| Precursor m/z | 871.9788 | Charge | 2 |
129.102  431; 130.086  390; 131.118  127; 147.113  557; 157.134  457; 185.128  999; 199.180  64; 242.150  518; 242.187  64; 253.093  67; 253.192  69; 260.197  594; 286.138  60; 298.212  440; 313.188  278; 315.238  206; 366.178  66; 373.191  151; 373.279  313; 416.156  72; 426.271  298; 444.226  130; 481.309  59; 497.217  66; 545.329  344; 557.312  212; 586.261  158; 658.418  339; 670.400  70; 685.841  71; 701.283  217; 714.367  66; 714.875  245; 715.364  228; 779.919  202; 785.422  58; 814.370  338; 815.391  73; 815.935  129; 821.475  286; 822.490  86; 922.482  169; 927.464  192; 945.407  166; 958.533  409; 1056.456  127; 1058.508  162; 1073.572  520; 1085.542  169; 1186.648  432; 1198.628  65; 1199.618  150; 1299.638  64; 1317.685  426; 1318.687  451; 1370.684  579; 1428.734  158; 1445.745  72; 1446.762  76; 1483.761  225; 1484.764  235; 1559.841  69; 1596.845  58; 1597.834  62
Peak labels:
* 147.11 = y1
* 260.20 = y2
* 373.28 = y3
* 545.33 = y5
* 658.42 = y6
* 821.48 = y7
* 958.53 = y8
* 1073.57 = y9
* 1186.65 = y10
* 1317.69 = y11
* 1445.75 = y12
* 779.92 = y13 2+
* 185.13 = b2
* 298.21 = b3
* 426.27 = b4
* 557.31 = b5
* 670.40 = b6
* 785.42 = b7
* 922.48 = b8
* 1085.54 = b9
* 1198.63 = b10
* 1370.68 = b12
* 685.84 = b12 2+
* 1483.76 = b13
* 1596.85 = b14
* 129.10 = y1-H2O
* 130.09 = y1-NH3
* 242.19 = y2-H2O
* 714.37 = y12-H2O 2+
* 157.13 = a2
* 242.15 = int. LQ
* 253.09 = int. DH
* 286.14 = int. LGD
* 313.19 = int. ALQ
* 366.18 = int. IDH
* 373.19 = int. LQM
* 416.16 = int. DHY
* 444.23 = int. ALQM
* 497.22 = int. MIDH
* 1318.69 = y11 13C
* 1484.76 = b13 13C
Rank 1: LALQMIDHYLGDILK 0.99
Modified residues: none | Calculated monoisotopic mass: 1741.9437 Da | Precursor mass error: -0.4 ppm | Explained intensity: 78% | Cleavages seen: 12 of 14 | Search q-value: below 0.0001 | Precursor neutral mass: 1741.943 Da | Stretches of unproven order: L1-A2, G11-D12

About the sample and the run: The peptides result from digestion with trypsin. Spectra from Q Exactive.